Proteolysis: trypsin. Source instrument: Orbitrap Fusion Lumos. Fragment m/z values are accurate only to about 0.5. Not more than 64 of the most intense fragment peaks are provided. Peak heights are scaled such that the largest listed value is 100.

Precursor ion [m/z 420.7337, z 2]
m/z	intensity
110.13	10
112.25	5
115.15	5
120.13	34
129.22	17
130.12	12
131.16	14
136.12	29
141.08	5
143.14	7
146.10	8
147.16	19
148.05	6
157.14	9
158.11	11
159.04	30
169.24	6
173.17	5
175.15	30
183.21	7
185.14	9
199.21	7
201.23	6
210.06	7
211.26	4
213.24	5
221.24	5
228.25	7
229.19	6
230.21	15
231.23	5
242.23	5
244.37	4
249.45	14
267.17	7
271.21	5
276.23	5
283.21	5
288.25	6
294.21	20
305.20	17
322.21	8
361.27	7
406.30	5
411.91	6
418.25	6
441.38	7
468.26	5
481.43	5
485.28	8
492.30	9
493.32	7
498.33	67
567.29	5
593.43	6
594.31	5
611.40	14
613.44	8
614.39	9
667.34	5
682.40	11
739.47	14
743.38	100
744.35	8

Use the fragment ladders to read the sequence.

Given a precursor m/z of 420.7337 and a charge of 2+, the neutral mass equals 839.453 Da.

For the y series, read from the C-terminus and start from water plus a proton (19.018):
y1 147.16: +128.14 = K/Q
y2 294.21: +147.05 = F
y3 441.38: +147.17 = F
y4 498.33: +56.95 = G
y5 611.40: +113.07 = L/I
y6 682.40: +71.00 = A
y7 739.47: +57.07 = G
Last y ion to MH+: 100.99 = T

b-ion ladder, read starting at the N-terminus, from a single proton (1.007):
b2 159.04: +158.03 = a mass that would fit A + S, or G + T
b3 230.21: +71.17 = A

This spectrum was matched to TGAIGFFK, which has a computed mass of 839.454 Da. The steps do not tell L from I or K from Q, so the letters chosen there are not shown by the ladders.

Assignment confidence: 99%
Assigned peaks: 120.13 imm(F), 129.22 y1-18, 131.16 a2, 141.08 b2-18, 147.16 y1, 159.04 b2, 230.21 b3, 276.23 y2-18, 294.21 y2, 441.38 y3, 498.33 y4, 593.43 y5-18, 611.40 y5, 682.40 y6, 739.47 y7